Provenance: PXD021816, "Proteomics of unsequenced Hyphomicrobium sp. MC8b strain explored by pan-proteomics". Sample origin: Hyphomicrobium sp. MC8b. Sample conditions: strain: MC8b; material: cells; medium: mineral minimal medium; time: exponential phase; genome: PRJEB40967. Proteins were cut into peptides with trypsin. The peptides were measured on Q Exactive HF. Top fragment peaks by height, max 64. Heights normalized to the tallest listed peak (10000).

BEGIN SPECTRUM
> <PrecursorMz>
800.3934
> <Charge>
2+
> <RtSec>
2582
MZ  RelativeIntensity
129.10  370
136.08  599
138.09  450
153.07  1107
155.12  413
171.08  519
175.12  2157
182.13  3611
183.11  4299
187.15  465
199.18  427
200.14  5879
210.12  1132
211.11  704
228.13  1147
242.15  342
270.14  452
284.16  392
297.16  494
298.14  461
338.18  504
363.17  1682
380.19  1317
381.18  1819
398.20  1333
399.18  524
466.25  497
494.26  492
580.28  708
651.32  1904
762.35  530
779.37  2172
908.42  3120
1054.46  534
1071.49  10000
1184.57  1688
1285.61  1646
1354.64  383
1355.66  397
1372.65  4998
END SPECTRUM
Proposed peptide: QVSTIYEQANQYR
Match confidence: near certain
Molecular formula: C69H106N20O24
Precursor mass error: +2.1 ppm
Explained intensity: 70%
Backbone bonds with an ion: 10 of 12
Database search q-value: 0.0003
Residues whose order the peaks leave open: Q1-V2, N10-Q11
Matched peaks: 136.08 = imm(Y); 175.12 = y1; 200.14 = a2; 210.12 = b2-H2O; 211.11 = b2-NH3; 228.13 = b2; 297.16 = b3-H2O; 298.14 = b3-NH3; 338.18 = y2; 398.20 = b4-H2O; 399.18 = b4-NH3; 580.28 = y4; 651.32 = y5; 762.35 = y6-NH3; 779.37 = y6; 908.42 = y7; 1054.46 = y8-NH3; 1071.49 = y8; 1184.57 = y9; 1285.61 = y10; 1354.64 = y11-H2O; 1355.66 = y11-H2O 13C; 1372.65 = y11